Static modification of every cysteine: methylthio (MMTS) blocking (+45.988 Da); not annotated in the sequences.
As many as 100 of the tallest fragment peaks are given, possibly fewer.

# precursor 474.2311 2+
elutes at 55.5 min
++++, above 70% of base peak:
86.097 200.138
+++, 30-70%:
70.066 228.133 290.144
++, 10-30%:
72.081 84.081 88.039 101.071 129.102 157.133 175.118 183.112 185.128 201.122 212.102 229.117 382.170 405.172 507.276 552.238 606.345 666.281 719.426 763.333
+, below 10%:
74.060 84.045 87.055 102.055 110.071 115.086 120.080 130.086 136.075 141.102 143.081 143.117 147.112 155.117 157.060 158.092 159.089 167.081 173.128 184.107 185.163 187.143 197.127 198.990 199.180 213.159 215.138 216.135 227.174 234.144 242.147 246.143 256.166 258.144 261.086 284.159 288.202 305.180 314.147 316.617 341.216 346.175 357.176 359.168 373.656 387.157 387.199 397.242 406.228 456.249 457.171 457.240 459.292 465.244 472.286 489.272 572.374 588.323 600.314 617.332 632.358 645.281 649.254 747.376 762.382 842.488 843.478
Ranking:
  LAPNFN[Deamidated]DR, probability 99%
PTMs: deamidation on N6; Mass error: -3.4 ppm; Share of listed intensity explained: 46%; Cleavages seen: 6 of 7
Interpreted peaks: 175.118 = y(1) | 290.144 = y(2) | 405.172 = y(3) | 552.238 = y(4) | 666.281 = y(5) | 763.333 = y(6) | 382.170 = y(6)++ | 185.128 = b(2) | 158.092 = y(1)-NH3 | 387.157 = y(3)-H2O | 649.254 = y(5)-NH3 | 373.656 = y(6)-NH3++ | 157.133 = a(2) | 184.107 = internal PN-CO | 212.102 = internal PN | 359.168 = internal PNF | 70.066 = P immonium | 86.097 = L/I immonium | 87.055 = N immonium | 88.039 = D immonium | 120.080 = F immonium

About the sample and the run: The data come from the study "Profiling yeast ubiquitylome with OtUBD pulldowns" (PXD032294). The sample is from Saccharomyces cerevisiae. The sample: material: whole cell lysate, affinity pulldown eluate; medium: YPD; time: mid-exponential phase. Digestion of the proteins employed trypsin. Spectra were acquired on Q Exactive.